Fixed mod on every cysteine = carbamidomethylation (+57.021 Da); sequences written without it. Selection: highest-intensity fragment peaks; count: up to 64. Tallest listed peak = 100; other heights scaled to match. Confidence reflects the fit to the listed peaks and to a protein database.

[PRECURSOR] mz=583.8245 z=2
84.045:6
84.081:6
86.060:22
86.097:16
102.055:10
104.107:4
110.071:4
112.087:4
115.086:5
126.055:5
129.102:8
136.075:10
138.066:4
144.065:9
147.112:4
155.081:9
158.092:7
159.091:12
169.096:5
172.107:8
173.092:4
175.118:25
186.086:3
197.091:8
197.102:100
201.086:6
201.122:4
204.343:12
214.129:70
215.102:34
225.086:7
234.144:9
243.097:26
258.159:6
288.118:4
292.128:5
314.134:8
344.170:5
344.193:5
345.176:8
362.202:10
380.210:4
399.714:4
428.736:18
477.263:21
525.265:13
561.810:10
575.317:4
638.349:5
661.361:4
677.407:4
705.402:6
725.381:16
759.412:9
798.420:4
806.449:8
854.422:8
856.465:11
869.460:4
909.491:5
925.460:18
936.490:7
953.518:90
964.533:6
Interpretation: GRPPPTVTWR
Conf.: 99%
Other contenders: nothing close
Mass error: -1.0 ppm
Backbone bonds with an ion: 6 of 9
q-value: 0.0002
Neutral mass: 1165.634 Da
Residues the ladder does not order: G1-R2, P5-V7
Fragment matches:
84.045:6 unassigned
84.081:6 unassigned
86.060:22 unassigned
86.097:16 unassigned
102.055:10 unassigned
104.107:4 unassigned
110.071:4 unassigned
112.087:4 R-NH3 immonium
115.086:5 unassigned
126.055:5 unassigned
129.102:8 unassigned
136.075:10 unassigned
138.066:4 unassigned
144.065:9 unassigned
147.112:4 unassigned
155.081:9 unassigned
158.092:7 y1-NH3
159.091:12 W immonium
169.096:5 unassigned
172.107:8 unassigned
173.092:4 unassigned
175.118:25 y1
186.086:3 unassigned
197.091:8 unassigned
197.102:100 b2-NH3
201.086:6 unassigned
201.122:4 int(TV)
204.343:12 unassigned
214.129:70 b2
215.102:34 unassigned
225.086:7 unassigned
234.144:9 unassigned
243.097:26 unassigned
258.159:6 unassigned
288.118:4 unassigned
292.128:5 unassigned
314.134:8 unassigned
344.170:5 y2-NH3
344.193:5 unassigned
345.176:8 unassigned
362.202:10 unassigned
380.210:4 y6++
399.714:4 unassigned
428.736:18 y7++
477.263:21 y8++
525.265:13 unassigned
561.810:10 unassigned
575.317:4 unassigned
638.349:5 unassigned
661.361:4 unassigned
677.407:4 a7
705.402:6 b7
725.381:16 unassigned
759.412:9 y6
798.420:4 unassigned
806.449:8 b8
854.422:8 unassigned
856.465:11 y7
869.460:4 unassigned
909.491:5 unassigned
925.460:18 unassigned
936.490:7 y8-NH3
953.518:90 y8
964.533:6 unassigned

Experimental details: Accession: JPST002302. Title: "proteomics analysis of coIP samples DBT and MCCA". The sample originates from Mus musculus. Experimental condition: genotype: wild type; treatment: anti-MCCA antibody pull-down. The digesting enzyme was trypsin. These are HCD spectra acquired on Q Exactive.